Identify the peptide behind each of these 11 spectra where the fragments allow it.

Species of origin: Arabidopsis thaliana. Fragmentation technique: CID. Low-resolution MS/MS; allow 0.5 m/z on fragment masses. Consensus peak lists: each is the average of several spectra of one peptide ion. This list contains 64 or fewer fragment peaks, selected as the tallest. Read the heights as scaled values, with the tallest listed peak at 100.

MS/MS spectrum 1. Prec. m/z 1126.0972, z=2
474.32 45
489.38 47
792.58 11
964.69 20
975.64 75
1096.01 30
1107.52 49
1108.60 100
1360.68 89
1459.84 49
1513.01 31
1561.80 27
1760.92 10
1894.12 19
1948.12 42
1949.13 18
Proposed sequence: [+304.2054]-IATTTVENAASWIDDALR [strong]
Modifications: an iTRAQ 8-plex tag on the N-terminus
Share of listed intensity explained: 49%
Fragment ions:
474.32	y4
489.38	b2
792.58	b5
975.64	y8
1360.68	y12
1459.84	y13
1760.92	b14-NH3

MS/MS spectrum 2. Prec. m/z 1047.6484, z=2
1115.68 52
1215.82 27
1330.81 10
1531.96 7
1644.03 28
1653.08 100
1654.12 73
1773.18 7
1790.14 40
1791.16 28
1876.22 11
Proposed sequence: [+304.2054]-HPLIDVPNLQVIK[+304.2054] [strong]
Modifications: an iTRAQ 8-plex tag on the N-terminus and an iTRAQ 8-plex tag on K13
Share of listed intensity explained: 66%
Fragment ions:
1115.68	y7
1644.03	b12
1653.08	y12
1654.12	y12 iso1

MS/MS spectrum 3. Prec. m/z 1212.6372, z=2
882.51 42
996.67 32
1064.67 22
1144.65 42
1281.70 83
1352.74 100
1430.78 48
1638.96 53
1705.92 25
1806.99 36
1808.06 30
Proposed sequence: [+304.2054]-LAETYLSQAALGDANADAIGR [strong]
Modifications: an iTRAQ 8-plex tag on the N-terminus
Share of listed intensity explained: 66%
Protein match: Ribulose bisphosphate carboxylase/oxygenase activase, chloroplastic (RCA, P10896)
Species: Arabidopsis thaliana
Fragment ions:
882.51	b5
1064.67	b7-H2O
1281.70	b9
1352.74	b10
1705.92	y17
1806.99	y18
1808.06	y18 iso1

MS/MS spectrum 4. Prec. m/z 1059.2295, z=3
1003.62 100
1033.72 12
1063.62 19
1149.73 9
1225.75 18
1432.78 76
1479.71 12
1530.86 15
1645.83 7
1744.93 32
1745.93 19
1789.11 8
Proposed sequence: [+304.2054]-RC[+57.0215]EEAIPLDAWVPADDVLPLC[+57.0215]K[+304.2054] [weak]
Fragment ions:
1033.72	y6
1063.62	b6
1530.86	y11
1645.83	b11
1744.93	b12
1745.93	b12 iso1

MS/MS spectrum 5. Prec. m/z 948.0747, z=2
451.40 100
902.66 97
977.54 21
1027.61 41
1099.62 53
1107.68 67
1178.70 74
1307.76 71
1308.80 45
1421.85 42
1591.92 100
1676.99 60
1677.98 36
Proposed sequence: [+304.2054]-AVIEALGSALTNK[+304.2054] [strong]
Modifications: an iTRAQ 8-plex tag on the N-terminus and an iTRAQ 8-plex tag on K13
Share of listed intensity explained: 52%
Protein match: Serine hydroxymethyltransferase 4 (SHM4, O23254)
Species: Arabidopsis thaliana
Fragment ions:
451.40	y1
977.54	y7-NH3
1027.61	b8-H2O
1107.68	y8
1178.70	y9
1307.76	y10
1308.80	y10 iso1

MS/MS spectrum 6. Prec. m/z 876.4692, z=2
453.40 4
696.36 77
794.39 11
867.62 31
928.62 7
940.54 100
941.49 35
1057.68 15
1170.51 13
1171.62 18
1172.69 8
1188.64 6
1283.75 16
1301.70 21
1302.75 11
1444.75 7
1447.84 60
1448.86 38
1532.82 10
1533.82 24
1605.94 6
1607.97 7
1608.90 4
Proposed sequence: [+304.2054]-FEDEN[+0.9840]FTLK[+304.2054] [very strong]
Modifications: an iTRAQ 8-plex tag on the N-terminus, deamidation on N5 and an iTRAQ 8-plex tag on K9
Share of listed intensity explained: 64%
Protein match: Peptidyl-prolyl cis-trans isomerase CYP20-3, chloroplastic (CYP20-3, P34791)
Species: Arabidopsis thaliana
Fragment ions:
696.36	b3
794.39	y4-H2O
867.62	precursor-H2O++
940.54	b5
941.49	b5 iso1
1170.51	b7-H2O
1171.62	y7 or b7-NH3
1188.64	b7
1283.75	b8-H2O or y8-NH3
1301.70	b8
1302.75	b8 iso1

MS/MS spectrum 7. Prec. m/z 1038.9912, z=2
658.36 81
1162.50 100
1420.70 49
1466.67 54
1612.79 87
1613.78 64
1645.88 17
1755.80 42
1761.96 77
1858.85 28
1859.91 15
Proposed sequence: [+304.2054]-C[+57.0215]FGFVNFENPEDAAR [strong]
Modifications: an iTRAQ 8-plex tag on the N-terminus and carbamidomethylation on C1
Share of listed intensity explained: 57%
Protein match: Polyadenylate-binding protein 4 (PAB4, O22173)
Species: Arabidopsis thaliana
Fragment ions:
658.36	y6
1162.50	y10
1612.79	y14
1613.78	y14 iso1
1645.88	b11

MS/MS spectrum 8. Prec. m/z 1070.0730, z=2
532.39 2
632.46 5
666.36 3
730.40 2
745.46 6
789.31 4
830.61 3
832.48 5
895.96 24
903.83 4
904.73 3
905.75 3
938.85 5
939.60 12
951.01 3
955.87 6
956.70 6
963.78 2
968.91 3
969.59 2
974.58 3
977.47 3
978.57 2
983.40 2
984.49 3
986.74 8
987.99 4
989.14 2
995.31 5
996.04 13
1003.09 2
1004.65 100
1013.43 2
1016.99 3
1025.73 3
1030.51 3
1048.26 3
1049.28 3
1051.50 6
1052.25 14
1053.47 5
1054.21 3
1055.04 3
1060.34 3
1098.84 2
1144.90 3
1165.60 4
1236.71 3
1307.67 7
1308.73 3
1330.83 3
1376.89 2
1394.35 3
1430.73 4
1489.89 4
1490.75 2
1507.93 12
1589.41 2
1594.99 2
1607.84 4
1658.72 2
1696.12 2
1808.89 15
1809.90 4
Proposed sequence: [+304.2054]-NIWANDFAASLSTLQAL [very strong]
Modifications: an iTRAQ 8-plex tag on the N-terminus
Share of listed intensity explained: 22%
Protein match: 5-methyltetrahydropteroyltriglutamate--homocysteine methyltransferase 1 (MS1, O50008)
Species: Arabidopsis thaliana
Fragment ions:
532.39	b2
632.46	y6
745.46	y7
832.48	y8
956.70	y10-H2O
974.58	y10
1165.60	b7
1307.67	b9
1308.73	b9 iso1
1489.89	b11-H2O
1507.93	b11
1594.99	b12
1607.84	y15
1808.89	b14
1809.90	b14 iso1

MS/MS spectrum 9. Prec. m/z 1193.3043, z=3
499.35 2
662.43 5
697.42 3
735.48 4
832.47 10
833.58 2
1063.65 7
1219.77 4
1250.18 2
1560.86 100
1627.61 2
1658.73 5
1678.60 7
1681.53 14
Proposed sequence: [+304.2054]-SLTETELLPITEADSIPSASGVYAVYDK[+304.2054] [weak]
Fragment ions:
735.48	b4
1560.86	y12

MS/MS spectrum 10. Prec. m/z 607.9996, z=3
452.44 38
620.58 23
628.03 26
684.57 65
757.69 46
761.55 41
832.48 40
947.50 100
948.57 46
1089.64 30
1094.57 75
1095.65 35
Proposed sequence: [+304.2054]-DDILADFYNK[+304.2054] [strong]
Modifications: an iTRAQ 8-plex tag on the N-terminus and an iTRAQ 8-plex tag on K10
Share of listed intensity explained: 64%
Protein match: Puromycin-sensitive aminopeptidase (MPA1, Q8H0S9)
Species: Arabidopsis thaliana
Fragment ions:
620.58	b8-H2O++ or a3
761.55	b4
832.48	b5
947.50	b6
948.57	b6 iso1
1094.57	b7
1095.65	b7 iso1

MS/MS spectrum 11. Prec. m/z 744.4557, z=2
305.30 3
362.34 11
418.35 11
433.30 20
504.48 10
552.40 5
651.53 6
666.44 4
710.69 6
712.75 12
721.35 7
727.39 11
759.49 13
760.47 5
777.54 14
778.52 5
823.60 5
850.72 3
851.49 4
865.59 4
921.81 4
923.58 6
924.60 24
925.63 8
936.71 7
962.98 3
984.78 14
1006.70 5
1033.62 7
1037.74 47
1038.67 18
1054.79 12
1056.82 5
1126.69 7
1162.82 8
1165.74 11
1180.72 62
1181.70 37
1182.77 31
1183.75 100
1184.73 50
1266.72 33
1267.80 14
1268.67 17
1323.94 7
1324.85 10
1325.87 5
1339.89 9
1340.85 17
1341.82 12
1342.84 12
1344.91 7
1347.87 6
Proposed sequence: [+304.2054]-GAASSVFIK[+304.2054] [very strong]
Modifications: an iTRAQ 8-plex tag on the N-terminus and an iTRAQ 8-plex tag on K9
Share of listed intensity explained: 23%
Protein match: 2-C-methyl-D-erythritol 2,4-cyclodiphosphate synthase, chloroplastic (ISPF, Q9CAK8)
Species: Arabidopsis thaliana
Fragment ions:
362.34	b1
433.30	b2
504.48	b3
759.49	b6-H2O
760.47	b6-H2O iso1
777.54	b6
778.52	b6 iso1
924.60	b7
925.63	b7 iso1
984.78	y6
1037.74	b8
1126.69	y8